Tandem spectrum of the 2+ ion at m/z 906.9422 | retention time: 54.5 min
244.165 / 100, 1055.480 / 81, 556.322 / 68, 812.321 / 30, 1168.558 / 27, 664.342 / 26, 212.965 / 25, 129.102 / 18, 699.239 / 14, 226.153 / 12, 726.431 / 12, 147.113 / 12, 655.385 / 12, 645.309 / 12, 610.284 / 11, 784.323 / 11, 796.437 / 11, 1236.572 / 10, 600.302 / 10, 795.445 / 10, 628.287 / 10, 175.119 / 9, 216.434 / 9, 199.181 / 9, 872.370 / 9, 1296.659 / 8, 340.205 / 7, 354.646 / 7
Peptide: ASSTANLIFEDC(+47.98)RIPK (prob. 40%)
Assigned peaks: {"y_1": 147.113, "y_2": 244.165, "y_5": 664.342, "y_8": 1055.480, "y_9": 1168.558, "b_7": 645.309, "y_1-H2O": 129.102, "y_2-H2O": 226.153, "b_7-NH3": 628.287}

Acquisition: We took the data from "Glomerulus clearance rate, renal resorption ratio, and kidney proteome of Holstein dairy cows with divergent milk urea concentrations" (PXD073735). This sample is of Bos taurus origin. The digestion used trypsin. Recorded on Q Exactive HF.